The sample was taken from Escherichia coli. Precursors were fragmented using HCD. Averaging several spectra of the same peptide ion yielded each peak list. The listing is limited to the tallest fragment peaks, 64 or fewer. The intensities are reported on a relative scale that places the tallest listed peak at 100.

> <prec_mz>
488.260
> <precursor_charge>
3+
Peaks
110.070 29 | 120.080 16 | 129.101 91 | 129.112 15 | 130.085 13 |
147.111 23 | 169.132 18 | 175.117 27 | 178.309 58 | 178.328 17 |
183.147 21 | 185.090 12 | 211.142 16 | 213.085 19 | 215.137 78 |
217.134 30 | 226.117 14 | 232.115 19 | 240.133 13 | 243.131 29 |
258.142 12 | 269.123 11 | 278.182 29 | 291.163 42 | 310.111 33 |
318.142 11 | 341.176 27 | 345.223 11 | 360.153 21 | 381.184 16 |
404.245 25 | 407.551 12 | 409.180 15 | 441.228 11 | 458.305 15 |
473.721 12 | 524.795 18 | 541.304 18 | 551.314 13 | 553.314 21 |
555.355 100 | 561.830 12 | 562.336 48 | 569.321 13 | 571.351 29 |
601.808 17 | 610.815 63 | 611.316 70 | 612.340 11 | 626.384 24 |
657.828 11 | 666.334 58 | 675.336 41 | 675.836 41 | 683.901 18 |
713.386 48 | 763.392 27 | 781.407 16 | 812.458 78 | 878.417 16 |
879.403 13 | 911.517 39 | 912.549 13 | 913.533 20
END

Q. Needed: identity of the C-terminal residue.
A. That is lysine (K).

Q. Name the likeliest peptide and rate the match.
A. LEN(deam)GHVVTAHISGK
Reliability: near certain

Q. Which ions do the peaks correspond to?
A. 110.070 (immonium H); 129.101 (y1-18); 130.085 (y1-17); 147.111 (y1); 215.137 (a2); 240.133 (ISG-18 internal); 243.131 (b2); 258.142 (ISG internal); 291.163 (y3); 310.111 (N(deam)GH internal); 404.245 (y4); 407.551 (y12(3+)); 409.180 (N(deam)GHV internal); 524.795 (y10(2+)); 541.304 (y5); 601.808 (y12-18(2+)); 610.815 (y12(2+)); 611.316 (y12(2+) M+1); 612.340 (y6); 666.334 (y13-18(2+)); 675.336 (y13(2+)); 675.836 (y13(2+) M+1); 713.386 (y7); 812.458 (y8); 911.517 (y9)